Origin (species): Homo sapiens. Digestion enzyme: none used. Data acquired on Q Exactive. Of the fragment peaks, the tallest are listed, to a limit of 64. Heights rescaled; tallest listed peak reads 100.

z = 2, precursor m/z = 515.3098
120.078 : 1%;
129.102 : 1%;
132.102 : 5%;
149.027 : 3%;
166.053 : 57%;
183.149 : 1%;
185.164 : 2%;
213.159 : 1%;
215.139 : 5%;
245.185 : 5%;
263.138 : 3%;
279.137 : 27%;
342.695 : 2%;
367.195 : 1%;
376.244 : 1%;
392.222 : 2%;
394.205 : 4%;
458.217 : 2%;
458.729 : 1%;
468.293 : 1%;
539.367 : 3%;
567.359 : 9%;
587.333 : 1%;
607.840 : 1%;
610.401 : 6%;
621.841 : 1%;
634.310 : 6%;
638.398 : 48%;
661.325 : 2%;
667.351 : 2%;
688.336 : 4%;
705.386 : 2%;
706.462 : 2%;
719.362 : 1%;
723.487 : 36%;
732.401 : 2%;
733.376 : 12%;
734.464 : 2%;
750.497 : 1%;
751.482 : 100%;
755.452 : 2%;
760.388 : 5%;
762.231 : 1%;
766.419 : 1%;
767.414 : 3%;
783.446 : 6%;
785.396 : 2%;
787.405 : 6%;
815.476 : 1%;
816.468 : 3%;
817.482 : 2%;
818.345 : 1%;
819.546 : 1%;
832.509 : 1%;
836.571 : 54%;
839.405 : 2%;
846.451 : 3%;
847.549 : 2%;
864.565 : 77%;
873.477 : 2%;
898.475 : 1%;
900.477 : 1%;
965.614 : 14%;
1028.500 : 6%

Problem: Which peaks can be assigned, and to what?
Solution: 166.053 (y1) | 215.139 (y2-CH4SO) | 279.137 (y2) | 376.244 (b7 2+) | 392.222 (y3) | 468.293 (b4) | 539.367 (a5) | 567.359 (b5) | 610.401 (a6) | 638.398 (b6) | 723.487 (a7) | 751.482 (b7) | 836.571 (a8) | 864.565 (b8)

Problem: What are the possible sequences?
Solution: RPITVALLM(ox) (0.99)

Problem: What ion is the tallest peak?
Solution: The peak at m/z 751.482 belongs to b7, i.e. the first 7 residues (RPITVAL), charge 1+.

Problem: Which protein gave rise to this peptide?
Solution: Solute carrier family 2, facilitated glucose transporter member 6 (SLC2A6, Q9UGQ3), residues 274 to 282.

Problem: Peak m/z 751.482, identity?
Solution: It is b7 at m/z 751.482: the first 7 residues (RPITVAL), charge 1+.